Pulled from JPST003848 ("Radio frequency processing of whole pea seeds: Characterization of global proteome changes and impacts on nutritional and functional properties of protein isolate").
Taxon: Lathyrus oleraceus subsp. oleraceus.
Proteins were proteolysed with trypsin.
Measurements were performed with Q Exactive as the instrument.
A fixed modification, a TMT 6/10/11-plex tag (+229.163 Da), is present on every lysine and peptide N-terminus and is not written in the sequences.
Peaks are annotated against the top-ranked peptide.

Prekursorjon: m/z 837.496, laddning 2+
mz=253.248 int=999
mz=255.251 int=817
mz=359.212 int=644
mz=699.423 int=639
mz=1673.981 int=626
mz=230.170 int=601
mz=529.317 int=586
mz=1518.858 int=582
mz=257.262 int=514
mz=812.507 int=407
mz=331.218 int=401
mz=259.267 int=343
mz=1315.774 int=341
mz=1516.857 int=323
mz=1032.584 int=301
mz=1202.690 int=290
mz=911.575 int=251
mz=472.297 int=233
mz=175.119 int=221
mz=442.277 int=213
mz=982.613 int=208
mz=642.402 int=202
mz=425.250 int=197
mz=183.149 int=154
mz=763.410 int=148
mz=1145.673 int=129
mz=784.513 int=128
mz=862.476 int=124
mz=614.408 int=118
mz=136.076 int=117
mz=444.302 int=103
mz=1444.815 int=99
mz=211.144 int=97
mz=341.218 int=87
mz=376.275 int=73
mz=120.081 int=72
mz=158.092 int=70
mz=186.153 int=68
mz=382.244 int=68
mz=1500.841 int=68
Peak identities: y1 +R (175.119); y4 +PLG (442.277); y7 +AYS (763.410); y8 +V (862.476); y10 +GI (1032.584); y12 +GI (1202.690); y13 +L (1315.774); b1 +E (359.212); b2 +L (472.297); b3 +G (529.317); b4 +I (642.402); b5 +G (699.423); b6 +I (812.507); b7 +V (911.575); b8 +A (982.613); b9 +Y (1145.673); y1-17 (158.092); y4-17 (425.250); a1 (331.218); a2 (444.302); a4 (614.408); a6 (784.513); precursor (1673.981); PL-28 internal (183.149); PL internal (211.144); LGIG internal (341.218); immonium Y (136.076); whole tag (230.170)
What it could be:
1. ELGIGIVAYSPLGR (0.99)
Mods: only the fixed ones
Molecular formula: C74[13C]4H129N18[15N]O21
Monoisotopic mass: 1672.9715 Da
Share of listed intensity explained: 65%
Bond coverage: 11 of 13
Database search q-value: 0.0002
Measured neutral mass: 1672.977 Da
Order not shown by the fragments: P11-G13